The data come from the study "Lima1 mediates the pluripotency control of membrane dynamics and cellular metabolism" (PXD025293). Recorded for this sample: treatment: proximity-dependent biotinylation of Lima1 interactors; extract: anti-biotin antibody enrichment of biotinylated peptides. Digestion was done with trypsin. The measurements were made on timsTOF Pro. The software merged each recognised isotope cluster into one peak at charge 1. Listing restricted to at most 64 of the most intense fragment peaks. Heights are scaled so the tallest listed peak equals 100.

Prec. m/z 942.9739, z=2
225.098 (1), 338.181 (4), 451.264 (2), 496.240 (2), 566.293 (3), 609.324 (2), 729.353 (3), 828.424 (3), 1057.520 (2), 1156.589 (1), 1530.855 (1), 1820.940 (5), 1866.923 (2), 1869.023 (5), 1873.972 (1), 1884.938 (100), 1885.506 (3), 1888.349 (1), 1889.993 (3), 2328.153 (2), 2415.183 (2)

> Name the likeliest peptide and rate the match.
SHLLDYVM[+15.9949]TTVLFSDK 99%

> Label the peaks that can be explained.
225.098,b2
338.181,b3
451.264,b4
496.240,y4
566.293,b5
609.324,y5
729.353,b6
828.424,b7
1057.520,y9
1156.589,y10
1884.938,precursor